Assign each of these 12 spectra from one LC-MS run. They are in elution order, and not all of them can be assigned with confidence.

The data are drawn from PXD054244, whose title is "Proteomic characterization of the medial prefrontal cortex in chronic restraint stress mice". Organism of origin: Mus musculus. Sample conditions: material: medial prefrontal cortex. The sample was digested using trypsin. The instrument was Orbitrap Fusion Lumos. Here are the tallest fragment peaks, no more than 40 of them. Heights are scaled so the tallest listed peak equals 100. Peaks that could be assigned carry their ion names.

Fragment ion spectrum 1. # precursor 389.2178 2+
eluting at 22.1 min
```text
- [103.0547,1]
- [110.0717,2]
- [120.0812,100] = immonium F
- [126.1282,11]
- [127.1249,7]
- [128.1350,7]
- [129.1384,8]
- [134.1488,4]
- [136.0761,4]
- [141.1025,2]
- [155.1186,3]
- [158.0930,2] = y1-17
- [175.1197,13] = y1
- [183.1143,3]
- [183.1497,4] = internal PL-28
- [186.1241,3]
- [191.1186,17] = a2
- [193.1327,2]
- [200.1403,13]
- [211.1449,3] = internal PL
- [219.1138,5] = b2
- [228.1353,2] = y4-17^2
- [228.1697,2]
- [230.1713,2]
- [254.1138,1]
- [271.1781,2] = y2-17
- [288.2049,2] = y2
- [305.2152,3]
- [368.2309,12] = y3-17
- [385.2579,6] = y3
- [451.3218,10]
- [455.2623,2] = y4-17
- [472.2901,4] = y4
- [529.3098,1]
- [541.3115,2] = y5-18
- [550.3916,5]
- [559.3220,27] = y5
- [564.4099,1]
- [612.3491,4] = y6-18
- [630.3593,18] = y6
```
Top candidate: FASSPLR - probable
PTMs: none
Calculated monoisotopic mass: 776.4181 Da
Share of listed intensity explained: 70%
Cleavages seen: 6 of 6
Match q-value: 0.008
Source protein: Protein transport protein Sec31A (Sec31a, Q3UPL0)
Residues whose order the peaks leave open: none

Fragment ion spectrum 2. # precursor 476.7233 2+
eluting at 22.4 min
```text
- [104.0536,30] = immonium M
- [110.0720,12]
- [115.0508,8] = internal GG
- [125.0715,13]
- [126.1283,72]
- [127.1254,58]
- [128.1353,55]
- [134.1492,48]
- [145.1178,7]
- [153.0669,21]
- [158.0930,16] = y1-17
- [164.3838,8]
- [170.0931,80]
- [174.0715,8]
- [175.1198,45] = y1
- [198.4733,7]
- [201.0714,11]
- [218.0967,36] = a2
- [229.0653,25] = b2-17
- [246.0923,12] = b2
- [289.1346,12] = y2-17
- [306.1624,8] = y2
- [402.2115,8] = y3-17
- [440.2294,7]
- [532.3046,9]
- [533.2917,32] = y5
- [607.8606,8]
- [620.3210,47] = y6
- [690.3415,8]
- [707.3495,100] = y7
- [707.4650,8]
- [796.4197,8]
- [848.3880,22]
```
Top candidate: NMSSGGLMR - secure
PTMs: none
Calculated monoisotopic mass: 951.4266 Da
Share of listed intensity explained: 45%
Cleavages seen: 5 of 8
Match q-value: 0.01
Source protein: Neurobeachin (Nbea, Q9EPN1)
Residues whose order the peaks leave open: N1-M2, G5-L7

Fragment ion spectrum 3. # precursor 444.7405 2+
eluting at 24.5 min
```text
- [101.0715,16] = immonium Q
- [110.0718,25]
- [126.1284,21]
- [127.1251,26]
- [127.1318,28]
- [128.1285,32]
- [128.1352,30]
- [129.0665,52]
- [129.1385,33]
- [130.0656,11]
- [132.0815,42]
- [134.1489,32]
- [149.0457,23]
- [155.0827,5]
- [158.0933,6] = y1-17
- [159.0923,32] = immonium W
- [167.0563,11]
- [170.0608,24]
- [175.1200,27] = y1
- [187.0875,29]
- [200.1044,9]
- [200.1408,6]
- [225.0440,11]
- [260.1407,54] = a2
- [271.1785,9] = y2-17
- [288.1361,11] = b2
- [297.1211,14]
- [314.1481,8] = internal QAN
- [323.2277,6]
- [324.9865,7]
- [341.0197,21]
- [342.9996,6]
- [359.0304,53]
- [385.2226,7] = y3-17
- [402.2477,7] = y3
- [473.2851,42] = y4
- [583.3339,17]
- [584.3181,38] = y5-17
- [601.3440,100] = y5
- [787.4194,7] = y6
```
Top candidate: TWQANLR - probable
PTMs: none
Calculated monoisotopic mass: 887.4613 Da
Share of listed intensity explained: 39%
Cleavages seen: 5 of 6
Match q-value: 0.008
Source protein: Eukaryotic translation initiation factor 4E (Eif4e, P63073)
Residues whose order the peaks leave open: N5-L6

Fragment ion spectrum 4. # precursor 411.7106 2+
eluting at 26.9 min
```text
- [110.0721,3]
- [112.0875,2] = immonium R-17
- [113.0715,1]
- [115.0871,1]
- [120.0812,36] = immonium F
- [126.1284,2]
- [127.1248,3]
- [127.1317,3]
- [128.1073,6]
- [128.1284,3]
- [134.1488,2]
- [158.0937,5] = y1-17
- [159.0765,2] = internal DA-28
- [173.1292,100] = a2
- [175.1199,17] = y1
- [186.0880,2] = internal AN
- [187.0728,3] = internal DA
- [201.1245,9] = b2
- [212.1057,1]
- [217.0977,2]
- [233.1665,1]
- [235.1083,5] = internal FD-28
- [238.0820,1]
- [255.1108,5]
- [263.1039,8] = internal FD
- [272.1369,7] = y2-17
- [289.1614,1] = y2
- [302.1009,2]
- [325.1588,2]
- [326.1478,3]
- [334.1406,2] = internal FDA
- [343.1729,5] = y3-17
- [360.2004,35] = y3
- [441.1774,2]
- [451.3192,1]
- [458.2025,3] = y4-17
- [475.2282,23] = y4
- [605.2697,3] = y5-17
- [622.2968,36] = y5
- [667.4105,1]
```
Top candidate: SLFDANR - probable
PTMs: none
Calculated monoisotopic mass: 821.4032 Da
Share of listed intensity explained: 87%
Cleavages seen: 5 of 6
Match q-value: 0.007
Source protein: Spectrin beta chain (Sptbn2, Q68FG2)
Residues whose order the peaks leave open: S1-L2

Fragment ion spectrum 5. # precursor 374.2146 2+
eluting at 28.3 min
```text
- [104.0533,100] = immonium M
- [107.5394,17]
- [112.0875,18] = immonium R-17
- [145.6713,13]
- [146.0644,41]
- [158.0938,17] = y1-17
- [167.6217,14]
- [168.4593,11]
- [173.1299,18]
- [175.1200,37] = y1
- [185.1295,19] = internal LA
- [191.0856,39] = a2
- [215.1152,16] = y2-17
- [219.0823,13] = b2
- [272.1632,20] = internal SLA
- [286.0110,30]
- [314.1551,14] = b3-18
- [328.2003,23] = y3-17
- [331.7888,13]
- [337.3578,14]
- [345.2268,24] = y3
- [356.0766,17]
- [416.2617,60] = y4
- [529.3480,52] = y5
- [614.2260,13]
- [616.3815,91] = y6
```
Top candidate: MSLALGR - probable
PTMs: none
Calculated monoisotopic mass: 746.4109 Da
Share of listed intensity explained: 73%
Cleavages seen: 5 of 6
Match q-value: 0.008
Source protein: RIMS-binding protein 2 (Rimbp2, Q80U40)
Residues whose order the peaks leave open: L5-G6

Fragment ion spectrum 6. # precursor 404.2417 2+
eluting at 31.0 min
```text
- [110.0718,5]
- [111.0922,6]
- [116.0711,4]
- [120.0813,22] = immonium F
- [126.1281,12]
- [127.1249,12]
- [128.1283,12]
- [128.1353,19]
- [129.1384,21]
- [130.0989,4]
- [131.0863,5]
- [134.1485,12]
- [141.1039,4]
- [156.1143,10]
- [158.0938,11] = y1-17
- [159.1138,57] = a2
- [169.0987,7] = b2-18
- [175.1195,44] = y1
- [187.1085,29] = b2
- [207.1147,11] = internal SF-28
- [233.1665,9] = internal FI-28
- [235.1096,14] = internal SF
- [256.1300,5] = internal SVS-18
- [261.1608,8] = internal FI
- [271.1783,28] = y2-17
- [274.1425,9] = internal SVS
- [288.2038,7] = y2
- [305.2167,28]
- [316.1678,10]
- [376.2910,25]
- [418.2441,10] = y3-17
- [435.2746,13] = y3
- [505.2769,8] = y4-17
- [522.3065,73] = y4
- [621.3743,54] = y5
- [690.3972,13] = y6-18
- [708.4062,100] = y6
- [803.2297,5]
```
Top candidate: VSVSFIR - probable
PTMs: none
Calculated monoisotopic mass: 806.4650 Da
Share of listed intensity explained: 73%
Cleavages seen: 6 of 6
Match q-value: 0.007
Source protein: Unconventional myosin-Va (Myo5a, Q99104)
Residues whose order the peaks leave open: none

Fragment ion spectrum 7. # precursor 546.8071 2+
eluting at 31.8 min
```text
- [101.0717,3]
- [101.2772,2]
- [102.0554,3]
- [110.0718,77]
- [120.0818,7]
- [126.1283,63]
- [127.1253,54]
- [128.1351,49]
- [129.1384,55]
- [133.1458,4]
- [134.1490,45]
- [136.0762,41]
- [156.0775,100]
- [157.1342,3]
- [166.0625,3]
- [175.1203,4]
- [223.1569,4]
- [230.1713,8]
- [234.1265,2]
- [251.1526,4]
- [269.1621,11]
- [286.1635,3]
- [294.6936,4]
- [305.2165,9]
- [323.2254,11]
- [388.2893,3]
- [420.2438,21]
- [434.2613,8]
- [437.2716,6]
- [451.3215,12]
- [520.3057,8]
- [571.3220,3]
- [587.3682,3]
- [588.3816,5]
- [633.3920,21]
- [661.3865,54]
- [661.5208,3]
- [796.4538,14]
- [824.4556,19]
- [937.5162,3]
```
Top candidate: no reliable match

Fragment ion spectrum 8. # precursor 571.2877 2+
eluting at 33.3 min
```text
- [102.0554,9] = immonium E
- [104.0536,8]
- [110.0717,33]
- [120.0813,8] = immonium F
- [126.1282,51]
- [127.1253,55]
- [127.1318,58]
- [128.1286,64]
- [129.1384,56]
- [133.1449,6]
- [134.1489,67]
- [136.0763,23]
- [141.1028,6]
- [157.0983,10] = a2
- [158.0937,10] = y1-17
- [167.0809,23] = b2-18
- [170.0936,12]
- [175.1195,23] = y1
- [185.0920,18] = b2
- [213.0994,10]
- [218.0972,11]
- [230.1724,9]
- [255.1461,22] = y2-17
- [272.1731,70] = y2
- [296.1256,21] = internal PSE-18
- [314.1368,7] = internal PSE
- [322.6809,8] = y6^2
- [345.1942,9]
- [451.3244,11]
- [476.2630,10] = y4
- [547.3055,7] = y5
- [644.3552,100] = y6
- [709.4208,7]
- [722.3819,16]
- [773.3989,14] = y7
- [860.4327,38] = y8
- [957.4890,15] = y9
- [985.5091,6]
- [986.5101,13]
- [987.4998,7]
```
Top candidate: (ac)-AAPSEPAGFPR - secure
PTMs: acetylation on the N-terminus
Calculated monoisotopic mass: 1140.5564 Da
Share of listed intensity explained: 43%
Cleavages seen: 8 of 10
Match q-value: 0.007
Source protein: FAD-linked sulfhydryl oxidase ALR (Gfer, P56213)
Residues whose order the peaks leave open: A1-A2, G8-F9

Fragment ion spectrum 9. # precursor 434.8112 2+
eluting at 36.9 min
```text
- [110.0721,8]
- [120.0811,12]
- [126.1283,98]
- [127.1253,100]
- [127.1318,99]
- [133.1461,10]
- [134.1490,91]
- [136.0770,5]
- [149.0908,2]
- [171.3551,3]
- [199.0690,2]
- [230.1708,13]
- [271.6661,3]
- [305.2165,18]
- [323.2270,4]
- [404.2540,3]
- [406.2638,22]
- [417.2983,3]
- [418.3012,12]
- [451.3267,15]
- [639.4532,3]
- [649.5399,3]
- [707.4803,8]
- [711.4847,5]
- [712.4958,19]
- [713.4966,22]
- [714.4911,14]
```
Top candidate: no reliable match

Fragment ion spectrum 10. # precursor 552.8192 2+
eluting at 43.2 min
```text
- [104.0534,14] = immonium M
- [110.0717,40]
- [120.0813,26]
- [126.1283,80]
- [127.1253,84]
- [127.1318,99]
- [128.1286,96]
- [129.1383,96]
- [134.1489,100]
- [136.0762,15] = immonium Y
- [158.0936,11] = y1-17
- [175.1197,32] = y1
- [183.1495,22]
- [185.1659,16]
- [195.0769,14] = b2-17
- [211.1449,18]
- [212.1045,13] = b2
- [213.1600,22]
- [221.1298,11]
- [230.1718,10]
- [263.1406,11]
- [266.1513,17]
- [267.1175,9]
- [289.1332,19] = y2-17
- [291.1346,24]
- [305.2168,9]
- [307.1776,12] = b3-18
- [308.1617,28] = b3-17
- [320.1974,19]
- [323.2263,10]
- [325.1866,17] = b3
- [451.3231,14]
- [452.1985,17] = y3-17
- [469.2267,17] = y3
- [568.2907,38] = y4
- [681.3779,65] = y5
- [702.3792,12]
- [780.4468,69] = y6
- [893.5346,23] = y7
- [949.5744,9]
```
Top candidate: NPLVLVYMR - secure
PTMs: none
Calculated monoisotopic mass: 1103.6161 Da
Share of listed intensity explained: 32%
Cleavages seen: 6 of 8
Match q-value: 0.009
Source protein: Deubiquitinase OTUD6B (Otud6b, Q8K2H2)
Residues whose order the peaks leave open: N1-P2, Y7-M8

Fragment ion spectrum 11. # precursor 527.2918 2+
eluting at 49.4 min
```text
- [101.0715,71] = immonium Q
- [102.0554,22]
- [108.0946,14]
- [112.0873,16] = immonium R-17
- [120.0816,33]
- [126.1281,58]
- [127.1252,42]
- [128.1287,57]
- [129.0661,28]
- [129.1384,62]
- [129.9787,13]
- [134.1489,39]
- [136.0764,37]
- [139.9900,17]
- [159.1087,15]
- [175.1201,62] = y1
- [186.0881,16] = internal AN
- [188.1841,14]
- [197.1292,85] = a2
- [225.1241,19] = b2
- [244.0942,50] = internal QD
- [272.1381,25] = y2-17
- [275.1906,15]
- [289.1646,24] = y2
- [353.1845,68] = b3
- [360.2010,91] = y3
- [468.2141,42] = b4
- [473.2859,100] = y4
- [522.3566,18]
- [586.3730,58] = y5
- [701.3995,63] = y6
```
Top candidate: (pyro)-QIQDLLANR - secure
PTMs: cyclisation to pyroglutamate on the N-terminus
Calculated monoisotopic mass: 1052.5615 Da
Share of listed intensity explained: 62%
Cleavages seen: 7 of 8
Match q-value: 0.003
Source protein: Transforming growth factor-beta receptor-associated protein 1 (Tgfbrap1, Q3UR70)
Residues whose order the peaks leave open: Q1-I2

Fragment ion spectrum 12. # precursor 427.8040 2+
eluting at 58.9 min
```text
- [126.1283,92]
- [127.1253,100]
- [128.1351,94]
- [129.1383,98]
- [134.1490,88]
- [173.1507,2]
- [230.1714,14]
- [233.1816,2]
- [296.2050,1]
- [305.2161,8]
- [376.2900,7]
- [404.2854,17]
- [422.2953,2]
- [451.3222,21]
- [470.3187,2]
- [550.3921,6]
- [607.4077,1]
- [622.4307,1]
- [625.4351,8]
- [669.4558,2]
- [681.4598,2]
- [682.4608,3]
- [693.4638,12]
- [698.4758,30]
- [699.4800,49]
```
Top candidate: no peptide assigned